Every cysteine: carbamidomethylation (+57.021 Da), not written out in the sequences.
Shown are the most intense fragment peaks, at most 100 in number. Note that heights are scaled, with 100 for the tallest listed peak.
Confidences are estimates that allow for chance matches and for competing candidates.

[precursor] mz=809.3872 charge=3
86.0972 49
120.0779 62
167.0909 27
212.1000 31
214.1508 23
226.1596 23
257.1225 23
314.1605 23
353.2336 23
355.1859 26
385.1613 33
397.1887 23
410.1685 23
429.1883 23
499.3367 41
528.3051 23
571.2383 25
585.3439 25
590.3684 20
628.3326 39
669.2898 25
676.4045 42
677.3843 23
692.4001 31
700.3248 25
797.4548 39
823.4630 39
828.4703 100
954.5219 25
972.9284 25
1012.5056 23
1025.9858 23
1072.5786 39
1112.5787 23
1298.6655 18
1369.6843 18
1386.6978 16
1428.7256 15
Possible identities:
* MDLPGVSIADEGETGMFSLSTIR, probability 0.90
PTMs: none
Chemical formula: C103H168N26O37S2
Monoisotopic mass: 2425.1505 Da
Precursor mass error: -4.4 ppm
Share of listed intensity explained: 25%
Cleavages seen: 6 of 22
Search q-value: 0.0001
Protein match: pre-rRNA 2'-O-ribose RNA methyltransferase FTSJ3 (FTSJ3, Q8IY81)
Residues: 405-427
Observed mass: 2425.140 Da
Residues whose order the peaks leave open: M1-S7, I8-E11, G12-E13, T14-G15, S18-R23
Peak assignments: 86.10 (imm L/I); 120.08 (imm F); 676.40 (y6); 700.32 (b7); 823.46 (y7); 954.52 (y8); 1112.58 (y10); 1298.67 (y12)

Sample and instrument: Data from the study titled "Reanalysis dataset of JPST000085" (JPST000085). Taxon: Homo sapiens. iPSC (585A1) protein digest analysed without prefractionation on a 2-m monolithic silica C18 capillary column, TripleTOF 5600; searched with ProteinPilot, X!Tandem and Comet against UniProt/Swiss-Prot human, 1% FDR. The enzyme used for digestion was trypsin. The spectra were recorded on TripleTOF 5600.